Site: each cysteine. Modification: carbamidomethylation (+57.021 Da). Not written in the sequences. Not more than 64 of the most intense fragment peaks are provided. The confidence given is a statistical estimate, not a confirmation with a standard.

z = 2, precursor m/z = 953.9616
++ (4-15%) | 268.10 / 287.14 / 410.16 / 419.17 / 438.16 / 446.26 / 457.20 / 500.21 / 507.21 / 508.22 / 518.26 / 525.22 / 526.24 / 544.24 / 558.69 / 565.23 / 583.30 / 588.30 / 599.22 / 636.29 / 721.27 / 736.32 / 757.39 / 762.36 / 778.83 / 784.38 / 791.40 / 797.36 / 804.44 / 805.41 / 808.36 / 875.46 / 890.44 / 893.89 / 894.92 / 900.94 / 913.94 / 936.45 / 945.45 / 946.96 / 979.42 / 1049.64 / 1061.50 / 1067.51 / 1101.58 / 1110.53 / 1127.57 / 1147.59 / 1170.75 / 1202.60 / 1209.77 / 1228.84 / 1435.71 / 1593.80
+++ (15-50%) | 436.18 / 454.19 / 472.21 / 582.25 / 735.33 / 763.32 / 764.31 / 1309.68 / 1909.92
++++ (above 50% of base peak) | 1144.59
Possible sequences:
1) EPSGTAGYPTAAQTEALSR, 90%
Modifications: none | Calculated mass: 1905.9068 Da | Precursor error: +1.0 ppm | Matched intensity: 36% | Cleavages seen: 5 of 18 | Protein: Cytoplasmic tRNA 2-thiolation protein 2 (Ctu2, Q3U308) | Taxon: Mus musculus | Order taken from the database: E1-S3, G4-T5, A6-Y8, P9-A11, A12-E15, A16-R19
Explained peaks: 287.14 GTAG internal; 446.26 y4; 454.19 b5-H2O; 472.21 b5; 525.22 b6-H2O; 582.25 b7-H2O; 735.33 a8; 763.32 b8; 875.46 y8; 945.45 precursor-NH3 2+; 1127.57 y11-NH3; 1144.59 y11; 1435.71 y14; 1593.80 y16

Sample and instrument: Material from Mus musculus was analysed. Experimental condition: material: sperm from caudal epididymis; time: 8 weeks old; multiplexed genotypes: Tmem232 knockout and wild type. Proteolysis was carried out with trypsin. Which instrument? timsTOF Pro. Charge deconvolution was applied to those fragments whose charge was readable.